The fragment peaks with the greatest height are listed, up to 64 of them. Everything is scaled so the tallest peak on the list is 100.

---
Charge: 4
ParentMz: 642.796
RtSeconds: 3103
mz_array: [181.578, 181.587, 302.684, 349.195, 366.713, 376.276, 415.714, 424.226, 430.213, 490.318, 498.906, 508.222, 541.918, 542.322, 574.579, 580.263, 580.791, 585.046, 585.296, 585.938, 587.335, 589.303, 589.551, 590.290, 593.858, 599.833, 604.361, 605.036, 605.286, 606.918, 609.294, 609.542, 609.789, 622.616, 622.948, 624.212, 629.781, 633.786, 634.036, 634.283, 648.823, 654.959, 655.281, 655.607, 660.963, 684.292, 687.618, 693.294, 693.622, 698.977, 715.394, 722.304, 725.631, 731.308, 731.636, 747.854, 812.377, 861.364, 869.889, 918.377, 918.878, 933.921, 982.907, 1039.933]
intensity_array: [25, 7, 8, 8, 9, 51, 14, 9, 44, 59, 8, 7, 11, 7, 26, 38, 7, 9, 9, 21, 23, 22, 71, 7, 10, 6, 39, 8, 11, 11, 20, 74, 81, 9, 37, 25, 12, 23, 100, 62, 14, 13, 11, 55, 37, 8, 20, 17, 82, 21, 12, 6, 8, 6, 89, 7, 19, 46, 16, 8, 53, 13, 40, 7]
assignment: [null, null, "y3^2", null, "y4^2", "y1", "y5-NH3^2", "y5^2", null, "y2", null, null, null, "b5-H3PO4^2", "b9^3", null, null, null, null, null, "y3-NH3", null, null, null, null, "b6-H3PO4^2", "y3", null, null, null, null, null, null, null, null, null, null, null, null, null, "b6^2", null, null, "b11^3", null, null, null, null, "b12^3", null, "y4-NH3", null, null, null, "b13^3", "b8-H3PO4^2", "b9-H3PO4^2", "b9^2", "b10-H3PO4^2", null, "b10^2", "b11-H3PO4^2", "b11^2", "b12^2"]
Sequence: [TMT6plex]-HFK[TMT6plex]ET[Phospho]DS[Phospho]EEDQNNK[TMT6plex] (prob. 99%)
Elemental formula: C94[13C]12H167N24[15N]3O42P2
Calculated monoisotopic mass: 2567.1551 Da
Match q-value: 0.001
Source protein: Ubiquitin carboxyl-terminal hydrolase 1, putative (PF3D7_0104300, Q8I296)
Protein positions: 1406-1419
Observed mass: 2567.155 Da
Residues the ladder does not order: H1-D6, S7-E9

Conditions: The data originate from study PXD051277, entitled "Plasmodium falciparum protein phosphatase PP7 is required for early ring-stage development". Species sampled: Plasmodium falciparum 3D7. Recorded for this sample: strain: 3D7 DiCre PP7-HA:loxP; material: schizonts (saponin-lysed parasite pellet); medium: RPMI 1640 with Albumax II in human erythrocytes; extract: SMOAC phosphopeptide enrichment, basic reversed-phase fractionation; tmt channels: vehicle (DMSO) vs rapamycin-induced PP7 disruption, 5 each; fraction: fraction 4. The peptides come from proteins digested with trypsin. Acquired on Orbitrap Eclipse with CID.